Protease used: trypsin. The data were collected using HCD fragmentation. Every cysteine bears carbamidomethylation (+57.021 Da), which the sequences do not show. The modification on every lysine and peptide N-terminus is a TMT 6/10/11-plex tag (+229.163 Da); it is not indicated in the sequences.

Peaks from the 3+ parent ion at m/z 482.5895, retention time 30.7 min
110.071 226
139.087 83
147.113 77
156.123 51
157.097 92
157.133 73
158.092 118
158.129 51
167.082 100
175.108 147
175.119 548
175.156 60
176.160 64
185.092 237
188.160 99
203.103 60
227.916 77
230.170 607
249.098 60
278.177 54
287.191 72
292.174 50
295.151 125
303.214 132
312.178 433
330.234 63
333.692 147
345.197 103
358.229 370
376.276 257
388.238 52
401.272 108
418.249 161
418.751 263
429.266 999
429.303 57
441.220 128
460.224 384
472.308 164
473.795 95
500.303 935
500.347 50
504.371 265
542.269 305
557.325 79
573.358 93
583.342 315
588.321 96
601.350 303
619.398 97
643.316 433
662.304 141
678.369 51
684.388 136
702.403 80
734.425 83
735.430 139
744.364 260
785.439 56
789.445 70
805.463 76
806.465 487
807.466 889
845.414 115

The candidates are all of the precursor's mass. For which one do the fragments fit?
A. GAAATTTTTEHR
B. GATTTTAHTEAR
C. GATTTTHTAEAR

A, sequence GAAATTTTTEHR. How many b and y ions match? 13 for A, 3 for B and 3 for C.

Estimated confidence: 0.99
Annotated peaks:
175.119,y1
312.178,y2
441.220,y3
542.269,y4
643.316,y5
744.364,y6
845.414,y7
287.191,b1
358.229,b2
429.266,b3
500.303,b4
601.350,b5
702.403,b6
158.092,y1-17
295.151,y2-17
583.342,b5-18
684.388,b6-18
785.439,b7-18
330.234,a2
401.272,a3
472.308,a4
573.358,a5
175.108,int TT-28
185.092,int TT-18
203.103,int TT
110.071,imm H
230.170,whole tag